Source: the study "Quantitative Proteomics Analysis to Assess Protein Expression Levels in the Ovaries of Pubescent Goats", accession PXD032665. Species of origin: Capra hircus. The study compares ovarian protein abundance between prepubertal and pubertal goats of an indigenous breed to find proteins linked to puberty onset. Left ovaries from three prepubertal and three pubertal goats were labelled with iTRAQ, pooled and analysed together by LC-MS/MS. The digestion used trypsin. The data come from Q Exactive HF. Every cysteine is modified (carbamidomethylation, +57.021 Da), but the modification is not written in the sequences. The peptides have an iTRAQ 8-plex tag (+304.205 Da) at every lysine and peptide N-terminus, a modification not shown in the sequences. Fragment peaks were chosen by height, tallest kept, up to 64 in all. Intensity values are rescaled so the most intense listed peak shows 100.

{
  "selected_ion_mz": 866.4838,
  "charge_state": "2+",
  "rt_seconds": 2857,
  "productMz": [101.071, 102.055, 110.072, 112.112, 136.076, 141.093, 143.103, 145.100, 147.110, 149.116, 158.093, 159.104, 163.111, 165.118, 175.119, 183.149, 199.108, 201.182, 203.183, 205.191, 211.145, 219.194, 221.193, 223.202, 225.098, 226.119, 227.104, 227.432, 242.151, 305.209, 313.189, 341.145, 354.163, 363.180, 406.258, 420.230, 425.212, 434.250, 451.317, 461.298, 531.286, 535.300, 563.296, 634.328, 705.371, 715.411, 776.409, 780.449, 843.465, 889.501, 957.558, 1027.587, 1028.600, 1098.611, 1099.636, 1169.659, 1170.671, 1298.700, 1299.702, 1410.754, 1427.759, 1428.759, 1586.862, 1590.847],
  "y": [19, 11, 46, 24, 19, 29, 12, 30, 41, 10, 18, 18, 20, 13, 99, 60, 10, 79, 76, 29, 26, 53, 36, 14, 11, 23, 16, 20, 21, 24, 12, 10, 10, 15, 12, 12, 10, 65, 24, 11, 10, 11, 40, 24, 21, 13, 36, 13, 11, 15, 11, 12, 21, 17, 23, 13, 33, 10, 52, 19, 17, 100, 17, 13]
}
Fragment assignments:
| m/z | ion |
|---|---|
| 175.119 | y1 +R |
| 531.286 | y4 +QLD |
| 715.411 | y6 +AL |
| 843.465 | y7 +Q |
| 1027.587 | y9 +AL |
| 1098.611 | y10 +A |
| 1169.659 | y11 +A |
| 1298.700 | y12 +E |
| 434.250 | b1 +E |
| 563.296 | b2 +E |
| 634.328 | b3 +A |
| 705.371 | b4 +A |
| 776.409 | b5 +A |
| 889.501 | b6 +L |
| 158.093 | y1-NH3 |
| 406.258 | a1 |
| 535.300 | a2 |
| 101.071 | imm. Q |
| 102.055 | imm. E |
| 305.209 | intact tag |
Putative peptide: EEAAALQALQLDR (secure, 99%)
Elemental formula: C67[13C]7H126N21[15N]O25; Calculated monoisotopic mass: 1730.9470 Da; Precursor mass error: +3.5 ppm; Protein: Spliceosome associated factor 3, U4/U6 recycling protein (SART3, A0A452FI92); Observed mass: 1730.953 Da; Order not fixed by the main ion series: A8-L9, Q10-D12